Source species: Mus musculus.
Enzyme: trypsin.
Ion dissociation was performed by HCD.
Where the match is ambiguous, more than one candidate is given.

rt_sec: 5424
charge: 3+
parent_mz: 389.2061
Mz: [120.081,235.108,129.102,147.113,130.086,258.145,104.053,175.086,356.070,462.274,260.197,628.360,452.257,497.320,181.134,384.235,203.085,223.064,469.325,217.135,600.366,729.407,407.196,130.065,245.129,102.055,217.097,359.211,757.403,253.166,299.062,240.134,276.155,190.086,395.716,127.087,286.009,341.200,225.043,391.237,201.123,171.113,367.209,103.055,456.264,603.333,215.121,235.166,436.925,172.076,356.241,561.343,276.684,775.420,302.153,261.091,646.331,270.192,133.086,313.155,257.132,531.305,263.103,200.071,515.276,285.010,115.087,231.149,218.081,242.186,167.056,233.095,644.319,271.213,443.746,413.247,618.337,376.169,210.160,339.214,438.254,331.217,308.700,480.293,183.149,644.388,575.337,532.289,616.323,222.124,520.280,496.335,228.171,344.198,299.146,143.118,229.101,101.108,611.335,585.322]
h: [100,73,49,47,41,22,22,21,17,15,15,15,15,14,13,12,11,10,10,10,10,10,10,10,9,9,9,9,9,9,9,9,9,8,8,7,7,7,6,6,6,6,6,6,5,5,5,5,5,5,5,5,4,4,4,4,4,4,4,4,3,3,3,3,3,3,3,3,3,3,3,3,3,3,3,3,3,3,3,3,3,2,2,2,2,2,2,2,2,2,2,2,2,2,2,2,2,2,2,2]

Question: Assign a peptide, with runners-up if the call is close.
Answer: DFIRNLMEK 99%

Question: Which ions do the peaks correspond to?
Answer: 101.108 (immonium K) | 102.055 (immonium E) | 104.053 (immonium M) | 120.081 (immonium F) | 129.102 (y1-H2O) | 130.086 (y1-NH3) | 147.113 (y1) | 235.108 (a2) | 258.145 (y2-H2O) | 263.103 (b2) | 276.155 (y2) | 384.235 (int IRN) | 395.716 (y6^2+) | 407.196 (y3) | 443.746 (y7-NH3^2+) | 452.257 (y7^2+) | 497.320 (int IRNL) | 515.276 (int RNLM) | 520.280 (y4) | 531.305 (int FIRN) | 532.289 (b4) | 618.337 (a5) | 646.331 (b5)

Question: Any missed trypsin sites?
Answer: n = 1; after R4.

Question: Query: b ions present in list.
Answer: b2, b4 and b5.

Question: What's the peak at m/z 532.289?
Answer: m/z 532.289, ion b4, the first 4 residues (DFIR), charge 1+.

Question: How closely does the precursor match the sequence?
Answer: The calculated m/z comes out at 389.2060, for an error of +0.3 ppm.